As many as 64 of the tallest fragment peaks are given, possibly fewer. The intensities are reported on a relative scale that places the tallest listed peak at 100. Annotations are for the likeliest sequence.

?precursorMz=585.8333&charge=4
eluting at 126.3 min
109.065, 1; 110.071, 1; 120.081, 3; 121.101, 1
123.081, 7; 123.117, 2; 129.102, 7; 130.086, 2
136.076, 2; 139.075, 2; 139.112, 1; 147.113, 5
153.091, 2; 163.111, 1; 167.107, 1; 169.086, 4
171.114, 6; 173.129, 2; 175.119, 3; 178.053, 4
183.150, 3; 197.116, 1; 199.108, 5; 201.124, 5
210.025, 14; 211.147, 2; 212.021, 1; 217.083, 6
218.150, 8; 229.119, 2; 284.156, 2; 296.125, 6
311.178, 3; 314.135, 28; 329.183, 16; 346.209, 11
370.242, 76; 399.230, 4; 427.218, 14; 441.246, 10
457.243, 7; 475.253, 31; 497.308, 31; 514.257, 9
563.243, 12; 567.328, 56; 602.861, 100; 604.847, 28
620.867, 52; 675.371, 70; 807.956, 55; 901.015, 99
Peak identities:
147.113: y1
218.150: y2
346.209: y3
475.253: y4
675.371: y6
807.956: y15²⁺
901.015: y17²⁺
211.147: b2
427.218: b4
129.102: y1-H2O
130.086: y1-NH3
201.124: y2-NH3
329.183: y3-NH3
457.243: y4-H2O
183.150: a2
296.125: int. PTD-H2O
314.135: int. PTD
370.242: int. VAKA
Interpretation: LPTDLSVAKARELLSASLEQAK
P(correct): 90%
PTMs: none | Elemental formula: C102H178N28O34 | Theoretical neutral mass: 2339.3060 Da | Precursor error: -0.8 ppm | Cleavages seen: 9 of 21 | Protein: Uncharacterized protein (CHLRE_09g405500v5, A0A2K3DF70) | Protein positions: 128-149 | Observed mass: 2339.304 Da | Residues the ladder does not order: L1-P2, T3-D4, S6-V7, A8-A16, S17-L18

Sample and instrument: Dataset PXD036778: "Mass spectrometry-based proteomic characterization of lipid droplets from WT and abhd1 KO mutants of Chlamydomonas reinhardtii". Species of origin: Chlamydomonas reinhardtii. Sample conditions: material: isolated lipid droplets; treatment: nitrogen starvation; genotype: wild type. Protease used: trypsin. The instrument was Q Exactive HF.